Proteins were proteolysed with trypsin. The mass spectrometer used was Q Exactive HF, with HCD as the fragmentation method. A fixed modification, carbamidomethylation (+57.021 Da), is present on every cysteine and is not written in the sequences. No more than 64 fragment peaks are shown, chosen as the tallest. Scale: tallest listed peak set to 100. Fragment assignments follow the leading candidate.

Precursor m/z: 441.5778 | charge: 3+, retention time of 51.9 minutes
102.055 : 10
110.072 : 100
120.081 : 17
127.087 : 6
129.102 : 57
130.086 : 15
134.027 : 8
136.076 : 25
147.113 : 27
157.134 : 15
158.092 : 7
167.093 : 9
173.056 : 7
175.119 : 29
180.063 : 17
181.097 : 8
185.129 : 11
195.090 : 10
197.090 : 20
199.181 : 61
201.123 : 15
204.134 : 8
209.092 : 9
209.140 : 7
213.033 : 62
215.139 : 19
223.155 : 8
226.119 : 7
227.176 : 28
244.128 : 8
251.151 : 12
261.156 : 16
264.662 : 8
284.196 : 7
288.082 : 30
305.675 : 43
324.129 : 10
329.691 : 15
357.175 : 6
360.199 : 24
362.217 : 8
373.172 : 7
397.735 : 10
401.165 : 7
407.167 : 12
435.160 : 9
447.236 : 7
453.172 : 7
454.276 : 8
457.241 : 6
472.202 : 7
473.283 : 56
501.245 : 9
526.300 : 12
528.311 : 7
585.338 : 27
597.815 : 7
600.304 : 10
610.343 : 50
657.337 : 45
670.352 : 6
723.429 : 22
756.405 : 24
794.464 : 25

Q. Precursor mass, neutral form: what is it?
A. M = (m/z − 1.00728) × 3 = 1321.712 Da.

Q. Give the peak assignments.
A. {"175.119": "y1", "360.199": "y3", "473.283": "y4", "610.343": "y5", "305.675": "y5++", "723.429": "y6", "362.217": "y6++", "794.464": "y7", "397.735": "y7++", "454.276": "y8++", "597.815": "y11++", "244.128": "b2", "600.304": "b6", "158.092": "y1-NH3", "226.119": "b2-H2O", "288.082": "N[+0.9840]GD internal", "357.175": "GDIA internal", "401.165": "N[+0.9840]GDI internal", "110.072": "imm(H)"}

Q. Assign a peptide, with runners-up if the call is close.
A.
1. KN[+0.9840]GDIALHLNAR: confident

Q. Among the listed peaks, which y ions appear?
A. y1, y3, y4, y5, y6, y7, y8 and y11.